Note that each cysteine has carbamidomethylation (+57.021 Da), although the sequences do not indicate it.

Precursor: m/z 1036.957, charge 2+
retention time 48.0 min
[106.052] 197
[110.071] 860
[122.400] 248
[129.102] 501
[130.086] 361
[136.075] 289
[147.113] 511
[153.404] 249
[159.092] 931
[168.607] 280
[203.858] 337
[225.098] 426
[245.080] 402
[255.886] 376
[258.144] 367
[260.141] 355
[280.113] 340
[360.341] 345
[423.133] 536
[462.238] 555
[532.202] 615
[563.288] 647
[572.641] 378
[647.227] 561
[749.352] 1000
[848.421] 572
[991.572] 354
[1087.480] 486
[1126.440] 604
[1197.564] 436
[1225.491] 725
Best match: CFDHSAGTSYVVGETWEK 99%
Molecular formula: C91H129N23O31S
Calculated mass: 2071.8946 Da
Share of listed intensity explained: 69%
Bonds covered: 9 of 17
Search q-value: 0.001
Residues the ladder does not order: C1-D3, H4-S5, A6-T8, S9-Y10, G13-E14, W16-E17
Peak annotations:
[106.052] 197 = ?
[110.071] 860 = immonium H
[122.400] 248 = ?
[129.102] 501 = y1-H2O
[130.086] 361 = y1-NH3
[136.075] 289 = immonium Y
[147.113] 511 = y1
[153.404] 249 = ?
[159.092] 931 = immonium W
[168.607] 280 = ?
[203.858] 337 = ?
[225.098] 426 = int HS
[245.080] 402 = ?
[255.886] 376 = ?
[258.144] 367 = y2-H2O
[260.141] 355 = ?
[280.113] 340 = a2
[360.341] 345 = ?
[423.133] 536 = b3
[462.238] 555 = y3
[532.202] 615 = ?
[563.288] 647 = y4
[572.641] 378 = ?
[647.227] 561 = b5
[749.352] 1000 = y6
[848.421] 572 = y7
[991.572] 354 = ?
[1087.480] 486 = ?
[1126.440] 604 = b10
[1197.564] 436 = y10
[1225.491] 725 = b11

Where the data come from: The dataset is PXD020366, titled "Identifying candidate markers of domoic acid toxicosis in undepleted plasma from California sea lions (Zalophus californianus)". The sample was obtained from Zalophus californianus. Re-analysis of undepleted plasma from California sea lions with or without chronic domoic acid toxicosis, to find candidate protein markers of the disease. 31 plasma samples (14 with toxicosis, 17 without) were analysed in randomized order by label-free shotgun proteomics, with a pooled sample as technical replicate. The sample: material: plasma, undepleted. Protein cleavage by trypsin. The data come from Orbitrap Fusion Lumos.